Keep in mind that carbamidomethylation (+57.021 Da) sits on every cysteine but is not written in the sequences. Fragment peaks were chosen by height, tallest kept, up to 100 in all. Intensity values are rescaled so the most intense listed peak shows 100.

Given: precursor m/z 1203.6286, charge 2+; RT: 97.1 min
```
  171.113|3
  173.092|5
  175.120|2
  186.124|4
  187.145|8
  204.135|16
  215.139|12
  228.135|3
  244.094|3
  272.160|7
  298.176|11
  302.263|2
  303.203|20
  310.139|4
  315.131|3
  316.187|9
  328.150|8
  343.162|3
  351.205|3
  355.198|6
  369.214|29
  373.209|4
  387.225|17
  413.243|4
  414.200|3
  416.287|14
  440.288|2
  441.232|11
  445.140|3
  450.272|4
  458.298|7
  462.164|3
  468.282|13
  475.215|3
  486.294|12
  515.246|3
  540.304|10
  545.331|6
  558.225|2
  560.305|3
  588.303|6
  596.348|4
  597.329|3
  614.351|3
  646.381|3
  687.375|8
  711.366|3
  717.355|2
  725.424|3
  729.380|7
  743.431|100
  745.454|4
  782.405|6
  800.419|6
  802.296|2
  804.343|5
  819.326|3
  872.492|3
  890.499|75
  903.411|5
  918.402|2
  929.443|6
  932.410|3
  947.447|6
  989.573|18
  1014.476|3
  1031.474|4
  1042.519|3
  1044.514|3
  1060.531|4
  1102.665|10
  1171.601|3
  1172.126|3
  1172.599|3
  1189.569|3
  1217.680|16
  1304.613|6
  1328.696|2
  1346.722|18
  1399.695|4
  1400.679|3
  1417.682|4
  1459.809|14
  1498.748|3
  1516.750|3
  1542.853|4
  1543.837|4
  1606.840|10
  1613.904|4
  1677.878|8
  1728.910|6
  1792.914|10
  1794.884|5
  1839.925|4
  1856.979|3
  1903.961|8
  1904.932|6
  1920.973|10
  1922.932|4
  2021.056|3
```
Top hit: TLTAVQDAM[+15.9949]LEDLVFPTEIVGK
Reliability: 0.99
Modified residues: oxidation on M9; Calculated mass: 2405.2400 Da; Precursor mass error: +1.1 ppm; Explained intensity: 80%; Cleavages seen: 19 of 21; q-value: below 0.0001; Protein match: 40S ribosomal protein S7 (Esi_0055_0017, D7G463); Protein positions: 639-660; Taxon: Ectocarpus siliculosus; Residues whose order the peaks leave open: T1-L2, G21-K22
Ions assigned:
- 171.113: int. AV
- 173.092: int. TA
- 186.124: y_2-H2O
- 187.145: a_2
- 204.135: y_2
- 215.139: b_2
- 228.135: int. VQ
- 244.094: int. QD
- 272.160: int. TAV
- 298.176: b_3-H2O
- 303.203: y_3
- 310.139: int. PTE-H2O
- 315.131: int. QDA
- 316.187: b_3
- 328.150: int. PTE
- 343.162: int. VQD
- 369.214: b_4-H2O
- 387.225: b_4
- 414.200: int. AVQD
- 416.287: y_4
- 441.232: int. PTEI
- 458.298: a_5
- 462.164: int. QDAM[+15.9949]
- 468.282: b_5-H2O
- 486.294: b_5
- 540.304: int. PTEIV
- 545.331: y_5
- 596.348: b_6-H2O
- 597.329: b_6-NH3
- 614.351: b_6
- 646.381: y_6
- 711.366: b_7-H2O
- 725.424: y_7-H2O
- 729.380: b_7
- 743.431: y_7
- 782.405: b_8-H2O
- 800.419: b_8
- 872.492: y_8-H2O
- 890.499: y_8
- 929.443: b_9-H2O
- 947.447: b_9
- 989.573: y_9
- 1042.519: b_10-H2O
- 1060.531: b_10
- 1189.569: b_11
- 1217.680: y_11
- 1304.613: b_12
- 1346.722: y_12
- 1417.682: b_13
- 1459.809: y_13
- 1498.748: b_14-H2O
- 1516.750: b_14
- 1542.853: y_14-CH4SO
- 1606.840: y_14
- 1677.878: y_15
- 1728.910: y_16-CH4SO
- 1792.914: y_16
- 1856.979: y_17-CH4SO
- 1920.973: y_17

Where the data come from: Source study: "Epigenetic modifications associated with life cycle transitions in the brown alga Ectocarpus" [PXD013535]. Taxon: Ectocarpus siliculosus. The peptides come from proteins digested with trypsin. Mass spectrometer: Q Exactive HF-X. Fragmentation method: HCD.